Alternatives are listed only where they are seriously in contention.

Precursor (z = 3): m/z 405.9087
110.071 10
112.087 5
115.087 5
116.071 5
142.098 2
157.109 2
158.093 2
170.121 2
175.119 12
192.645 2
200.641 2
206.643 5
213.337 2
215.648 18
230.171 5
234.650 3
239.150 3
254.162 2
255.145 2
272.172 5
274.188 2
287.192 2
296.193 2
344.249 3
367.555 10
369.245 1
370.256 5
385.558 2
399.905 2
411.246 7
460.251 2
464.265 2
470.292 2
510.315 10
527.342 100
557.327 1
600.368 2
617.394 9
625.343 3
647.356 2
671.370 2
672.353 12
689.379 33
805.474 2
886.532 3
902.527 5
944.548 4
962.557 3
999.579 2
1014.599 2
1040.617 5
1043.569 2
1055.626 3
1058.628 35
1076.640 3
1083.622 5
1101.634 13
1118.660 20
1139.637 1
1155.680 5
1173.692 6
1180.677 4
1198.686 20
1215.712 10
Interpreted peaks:
116.071,y1 +P
272.172,y2 +R
527.342,y4 +VR
689.379,b4
944.548,b6 +VR
254.162,y2-H2O
255.145,y2-NH3
411.246,y3-NH3
510.315,y4-NH3
625.343,y5-NH3
470.292,b2-NH3
557.327,b3-NH3
671.370,b4-H2O
672.353,b4-NH3
464.265,b6-NH3++
1083.622,b7-NH3
399.905,precursor-H2O+++
1215.712,precursor
112.087,imm R-NH3
230.171,whole tag
Sequence: (tmt)-RTSDVRRP (90%)
Modifications: a TMT 6/10/11-plex tag on the N-terminus; Error: -0.3 ppm; Share of listed intensity explained: 47%; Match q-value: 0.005; From protein: Keratin, type I cytoskeletal 13 (KRT13, P13646); Residues: 451-458; Species: Homo sapiens; Measured neutral mass: 1214.704 Da; Order not shown by the fragments: R1-D4, V5-R6

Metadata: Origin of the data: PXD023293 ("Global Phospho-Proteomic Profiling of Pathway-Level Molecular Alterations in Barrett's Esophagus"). Origin (species): Homo sapiens. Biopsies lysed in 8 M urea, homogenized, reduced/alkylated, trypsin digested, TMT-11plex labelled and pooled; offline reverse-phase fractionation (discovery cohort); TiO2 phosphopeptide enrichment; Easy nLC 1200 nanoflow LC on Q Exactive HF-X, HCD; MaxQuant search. Conditions of this sample: material: esophageal biopsy; multiplexed: Barrett's esophagus, paired adjacent normal and non-Barrett's control biopsies. Cleavage enzyme: trypsin. MS instrument: Q Exactive HF-X. Peaks come from MaxQuant's processed lists, in which most multiply charged fragments are given as 1+.